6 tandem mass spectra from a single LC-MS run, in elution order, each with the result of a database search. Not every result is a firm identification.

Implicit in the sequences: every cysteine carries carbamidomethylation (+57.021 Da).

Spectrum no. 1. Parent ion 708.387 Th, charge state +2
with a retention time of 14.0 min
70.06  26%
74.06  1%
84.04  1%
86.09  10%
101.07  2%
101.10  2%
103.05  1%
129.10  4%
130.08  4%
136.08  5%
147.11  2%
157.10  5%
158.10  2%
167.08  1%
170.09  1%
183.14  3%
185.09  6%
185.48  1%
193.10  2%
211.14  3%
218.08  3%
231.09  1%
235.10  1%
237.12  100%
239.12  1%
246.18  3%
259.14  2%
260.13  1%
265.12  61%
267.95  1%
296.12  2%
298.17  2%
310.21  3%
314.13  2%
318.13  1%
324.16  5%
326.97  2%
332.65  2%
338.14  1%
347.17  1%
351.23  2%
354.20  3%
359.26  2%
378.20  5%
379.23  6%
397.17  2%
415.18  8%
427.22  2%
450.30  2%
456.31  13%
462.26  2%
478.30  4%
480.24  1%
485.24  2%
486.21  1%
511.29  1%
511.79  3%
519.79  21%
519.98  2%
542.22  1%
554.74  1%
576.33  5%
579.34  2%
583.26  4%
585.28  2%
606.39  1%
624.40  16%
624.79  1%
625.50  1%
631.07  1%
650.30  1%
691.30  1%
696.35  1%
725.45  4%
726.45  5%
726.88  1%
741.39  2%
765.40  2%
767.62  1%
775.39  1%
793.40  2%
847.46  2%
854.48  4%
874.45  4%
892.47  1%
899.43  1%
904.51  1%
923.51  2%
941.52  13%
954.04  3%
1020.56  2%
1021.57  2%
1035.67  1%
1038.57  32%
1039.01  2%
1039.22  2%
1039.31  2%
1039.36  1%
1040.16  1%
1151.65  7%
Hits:
1. TYLPSETPAPLVK - 0.99
Matched intensity: 80% | Bonds covered: 10 of 12 | Precursor neutral mass: 1414.759 Da | Termini: one end was not made by the enzyme
Assignments: {"y1": 147.11, "y2": 246.18, "y3": 359.26, "y4": 456.31, "y6": 624.40, "y7": 725.45, "y8": 854.48, "y9": 941.52, "y10": 1038.57, "y10^2": 519.79, "y11": 1151.65, "y11^2": 576.33, "b2": 265.12, "b3": 378.20, "y1-H2O": 129.10, "y1-NH3": 130.08, "y9-H2O": 923.51, "y9-H2O^2": 462.26, "y10-H2O": 1020.56, "a1": 74.06, "a2": 237.12, "PS-CO internal": 157.10, "PS-H2O internal": 167.08, "LP-CO internal": 183.14, "PS internal": 185.09, "LP internal": 211.14, "ET internal": 231.09, "PSE-H2O internal": 296.12, "LPS internal": 298.17, "PLV internal": 310.21, "PSE internal": 314.13, "SET internal": 318.13, "PAPL internal": 379.23, "PSET internal": 415.18, "LPSE internal": 427.22, "PAPLV internal": 478.30, "PSETPA internal": 583.26, "immonium P": 70.06, "immonium E-H2O": 84.04, "immonium L/I": 86.09, "immonium K": 101.10, "immonium Y": 136.08, "PS-CO internal+i": 158.10, "y10-H2O+i": 1021.57}

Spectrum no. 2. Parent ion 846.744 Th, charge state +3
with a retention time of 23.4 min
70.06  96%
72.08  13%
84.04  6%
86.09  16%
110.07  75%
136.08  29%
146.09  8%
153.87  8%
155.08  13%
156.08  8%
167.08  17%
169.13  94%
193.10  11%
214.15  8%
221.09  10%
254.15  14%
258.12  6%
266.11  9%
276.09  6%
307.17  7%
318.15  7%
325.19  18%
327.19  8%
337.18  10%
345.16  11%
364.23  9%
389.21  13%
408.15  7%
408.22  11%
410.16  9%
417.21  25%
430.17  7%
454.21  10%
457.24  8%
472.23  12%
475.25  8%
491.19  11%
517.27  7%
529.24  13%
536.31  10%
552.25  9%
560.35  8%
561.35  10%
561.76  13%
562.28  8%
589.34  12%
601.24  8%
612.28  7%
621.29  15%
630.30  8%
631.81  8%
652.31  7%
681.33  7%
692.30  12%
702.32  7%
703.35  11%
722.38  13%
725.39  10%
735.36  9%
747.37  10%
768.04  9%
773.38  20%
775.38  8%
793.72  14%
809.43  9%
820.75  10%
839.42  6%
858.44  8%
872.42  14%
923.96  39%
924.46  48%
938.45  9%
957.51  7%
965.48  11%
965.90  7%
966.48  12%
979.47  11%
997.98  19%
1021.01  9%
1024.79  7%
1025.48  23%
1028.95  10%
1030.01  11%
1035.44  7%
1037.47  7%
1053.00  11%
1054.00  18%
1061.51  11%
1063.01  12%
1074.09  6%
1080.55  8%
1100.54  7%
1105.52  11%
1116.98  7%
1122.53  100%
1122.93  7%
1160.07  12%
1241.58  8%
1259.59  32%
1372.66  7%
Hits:
1. YGPAKM(ox)PYTLLYPSSEEGLTFR selected as M+2 - 0.60
2. YGPAKMP(ox)YTLLYPSSEEGLTFR selected as M+2 - 0.20
The doubt is over which residue is modified.
Precursor neutral mass: 2537.210 Da (M+2 peak)
Assignments under the best match: {"y4": 536.31, "y6": 722.38, "y8": 938.45, "y10": 1122.53, "y10^2": 561.76, "b2": 221.09, "b3": 318.15, "b5": 517.27, "b9": 1025.48, "y7-H2O^2": 417.21, "b13-H2O^2": 747.37, "a2": 193.10, "M(ox)PY internal": 408.15, "PYTL internal": 475.25, "immonium P": 70.06, "immonium E-H2O": 84.04, "immonium L/I": 86.09, "immonium Y": 136.08}

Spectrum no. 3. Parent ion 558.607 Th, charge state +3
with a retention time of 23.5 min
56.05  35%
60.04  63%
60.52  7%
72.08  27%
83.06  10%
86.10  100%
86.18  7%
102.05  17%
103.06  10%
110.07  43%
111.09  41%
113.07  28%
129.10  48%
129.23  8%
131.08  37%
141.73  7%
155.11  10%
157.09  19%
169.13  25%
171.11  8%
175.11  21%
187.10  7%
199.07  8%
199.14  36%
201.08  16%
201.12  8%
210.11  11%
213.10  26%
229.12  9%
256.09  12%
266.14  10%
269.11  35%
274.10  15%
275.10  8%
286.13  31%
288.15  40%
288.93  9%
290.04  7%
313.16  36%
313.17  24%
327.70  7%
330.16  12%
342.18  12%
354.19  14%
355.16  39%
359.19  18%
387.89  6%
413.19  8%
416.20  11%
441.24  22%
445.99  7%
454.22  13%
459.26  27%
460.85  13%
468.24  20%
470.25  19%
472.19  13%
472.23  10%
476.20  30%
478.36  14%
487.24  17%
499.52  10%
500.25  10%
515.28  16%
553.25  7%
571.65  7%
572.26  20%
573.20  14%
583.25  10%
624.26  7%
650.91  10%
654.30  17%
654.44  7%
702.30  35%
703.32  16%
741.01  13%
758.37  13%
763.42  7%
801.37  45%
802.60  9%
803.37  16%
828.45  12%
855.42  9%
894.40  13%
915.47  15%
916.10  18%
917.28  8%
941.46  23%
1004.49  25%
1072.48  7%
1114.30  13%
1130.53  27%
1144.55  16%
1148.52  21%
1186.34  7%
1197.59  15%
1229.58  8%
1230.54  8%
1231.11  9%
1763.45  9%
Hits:
1. ASDLGVESIVMGMAHR selected as M+1 - 0.90
Matched intensity: 29% | Bonds covered: 7 of 15 | Precursor neutral mass: 1672.799 Da (M+1 peak)
Assignments: {"y1": 175.11, "y5^2": 286.13, "y6": 702.30, "y7": 801.37, "y10": 1130.53, "y11": 1229.58, "b3": 274.10, "b3-H2O": 256.09, "b7-H2O": 654.30, "a2": 131.08, "ESI internal": 330.16, "immonium S": 60.04, "immonium V": 72.08, "immonium L/I": 86.10, "immonium E": 102.05, "immonium H": 110.07, "y6+i": 703.32}

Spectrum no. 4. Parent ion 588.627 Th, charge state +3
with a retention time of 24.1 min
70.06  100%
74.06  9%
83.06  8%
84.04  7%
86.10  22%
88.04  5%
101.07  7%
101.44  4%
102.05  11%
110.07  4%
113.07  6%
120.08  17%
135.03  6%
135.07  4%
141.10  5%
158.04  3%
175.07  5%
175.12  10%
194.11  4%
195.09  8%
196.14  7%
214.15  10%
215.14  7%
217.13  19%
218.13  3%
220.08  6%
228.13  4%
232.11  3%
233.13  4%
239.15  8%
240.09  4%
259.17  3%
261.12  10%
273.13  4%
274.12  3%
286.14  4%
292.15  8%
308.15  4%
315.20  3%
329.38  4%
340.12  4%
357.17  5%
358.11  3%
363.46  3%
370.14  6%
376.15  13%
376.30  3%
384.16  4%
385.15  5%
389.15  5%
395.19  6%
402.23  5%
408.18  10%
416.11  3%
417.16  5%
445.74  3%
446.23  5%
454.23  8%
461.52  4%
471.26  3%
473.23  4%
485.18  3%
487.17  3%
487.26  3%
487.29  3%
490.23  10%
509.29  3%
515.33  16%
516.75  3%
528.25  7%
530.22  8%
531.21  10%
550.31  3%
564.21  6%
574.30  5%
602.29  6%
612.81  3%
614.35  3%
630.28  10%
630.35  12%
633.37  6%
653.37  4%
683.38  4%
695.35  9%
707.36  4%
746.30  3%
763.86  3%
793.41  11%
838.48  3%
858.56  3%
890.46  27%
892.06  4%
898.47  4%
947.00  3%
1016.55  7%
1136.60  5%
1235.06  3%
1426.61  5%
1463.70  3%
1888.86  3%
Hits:
1. VEQLCPFPYDLVQR - 0.99
Matched intensity: 44% | Bonds covered: 8 of 13 | Precursor neutral mass: 1762.859 Da
Assignments: {"y1": 175.12, "y3": 402.23, "y4": 515.33, "y5": 630.35, "y6": 793.41, "y7": 890.46, "y7^2": 445.74, "b3": 357.17, "b5": 630.28, "y2-NH3": 286.14, "y11-H2O^2": 695.35, "a5": 602.29, "PYD internal": 376.15, "EQLC internal": 531.21, "immonium P": 70.06, "immonium E-H2O": 84.04, "immonium L/I": 86.10, "immonium D": 88.04, "immonium Q": 101.07, "immonium E": 102.05, "immonium F": 120.08}

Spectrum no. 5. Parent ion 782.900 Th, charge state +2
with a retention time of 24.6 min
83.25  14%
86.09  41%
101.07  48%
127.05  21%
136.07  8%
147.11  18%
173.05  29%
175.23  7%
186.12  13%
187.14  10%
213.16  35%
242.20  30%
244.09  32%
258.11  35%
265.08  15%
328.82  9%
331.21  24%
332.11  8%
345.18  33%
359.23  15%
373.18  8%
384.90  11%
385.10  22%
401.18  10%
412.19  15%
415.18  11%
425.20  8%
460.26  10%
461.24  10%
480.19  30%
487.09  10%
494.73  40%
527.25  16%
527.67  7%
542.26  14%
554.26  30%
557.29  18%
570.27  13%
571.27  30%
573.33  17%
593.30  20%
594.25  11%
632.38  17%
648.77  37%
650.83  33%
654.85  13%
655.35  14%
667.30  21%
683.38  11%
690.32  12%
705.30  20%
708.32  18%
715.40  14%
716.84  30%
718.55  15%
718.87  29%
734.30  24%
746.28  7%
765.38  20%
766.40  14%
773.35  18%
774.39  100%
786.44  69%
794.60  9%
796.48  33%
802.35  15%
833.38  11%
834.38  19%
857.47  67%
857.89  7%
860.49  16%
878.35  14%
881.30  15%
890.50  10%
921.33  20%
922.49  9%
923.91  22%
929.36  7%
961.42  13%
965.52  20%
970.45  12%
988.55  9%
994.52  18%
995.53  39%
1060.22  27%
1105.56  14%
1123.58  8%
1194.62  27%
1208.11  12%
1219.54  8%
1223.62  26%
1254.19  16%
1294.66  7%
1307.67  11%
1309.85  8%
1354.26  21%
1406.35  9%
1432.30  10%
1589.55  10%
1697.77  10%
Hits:
1. QEIAEHAAAALEGVR - 0.99
Matched intensity: 31% | Bonds covered: 11 of 14 | Precursor neutral mass: 1563.785 Da | Termini: one end was not made by the enzyme
Assignments: {"y3": 331.21, "y4": 460.26, "y5": 573.33, "y7": 715.40, "y8": 786.44, "y9": 857.47, "y10": 994.52, "y11": 1123.58, "y12": 1194.62, "y13": 1307.67, "y14^2": 718.87, "b2": 258.11, "b5": 571.27, "b6": 708.32, "b11": 1105.56, "b4-NH3": 425.20, "b6-H2O": 690.32, "b8-NH3": 833.38, "a1": 101.07, "precursor-NH3^2": 774.39, "immonium L/I": 86.09}

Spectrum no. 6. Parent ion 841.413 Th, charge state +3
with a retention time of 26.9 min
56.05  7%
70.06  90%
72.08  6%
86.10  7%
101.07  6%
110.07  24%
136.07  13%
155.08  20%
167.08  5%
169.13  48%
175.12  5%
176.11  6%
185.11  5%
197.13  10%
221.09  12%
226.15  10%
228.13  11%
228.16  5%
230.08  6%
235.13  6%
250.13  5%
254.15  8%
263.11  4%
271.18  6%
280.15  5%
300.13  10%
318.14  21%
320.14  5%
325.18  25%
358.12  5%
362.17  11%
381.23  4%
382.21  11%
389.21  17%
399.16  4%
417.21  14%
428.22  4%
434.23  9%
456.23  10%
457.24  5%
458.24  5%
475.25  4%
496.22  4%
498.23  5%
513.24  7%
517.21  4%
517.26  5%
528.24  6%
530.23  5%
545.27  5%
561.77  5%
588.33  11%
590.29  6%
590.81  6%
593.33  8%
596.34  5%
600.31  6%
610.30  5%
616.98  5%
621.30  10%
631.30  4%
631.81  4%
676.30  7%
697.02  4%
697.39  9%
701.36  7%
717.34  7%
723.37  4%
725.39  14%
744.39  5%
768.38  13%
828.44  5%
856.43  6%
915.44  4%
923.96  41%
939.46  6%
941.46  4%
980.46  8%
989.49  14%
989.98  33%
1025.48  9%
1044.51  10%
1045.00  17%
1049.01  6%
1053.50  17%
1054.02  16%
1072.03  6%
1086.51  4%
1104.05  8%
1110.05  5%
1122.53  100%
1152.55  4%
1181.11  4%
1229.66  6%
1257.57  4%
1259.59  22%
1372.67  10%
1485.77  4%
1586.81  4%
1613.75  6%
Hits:
1. YGPAKMPYTLLYPSSEEGLTFR selected as M+2 - 0.50
Precursor neutral mass: 2521.217 Da (M+2 peak)
Assignments: {"y1": 175.12, "y5": 593.33, "y9": 1025.48, "y9^2": 513.24, "b2": 221.09, "b3": 318.14, "b5": 517.26, "b10": 1122.53, "b10^2": 561.77, "y7-H2O^2": 417.21, "b3-H2O": 300.13, "b5-H2O^2": 250.13, "b6-NH3": 631.30, "b9-H2O^2": 496.22, "PYT internal": 362.17, "PAKM internal": 428.22, "PYTL internal": 475.25, "PYTLL internal": 588.33, "immonium P": 70.06, "immonium L/I": 86.10, "immonium Y": 136.07}

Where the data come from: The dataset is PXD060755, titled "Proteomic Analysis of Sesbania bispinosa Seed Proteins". Sample conditions: organism: Sesbania bispinosa; material: seed; extract: Tris-HCl buffer extract, ammonium sulfate precipitated, SDS-PAGE in-gel tryptic digest. Protein cleavage by trypsin. Instrument used: 6540 Q-TOF LC/MS.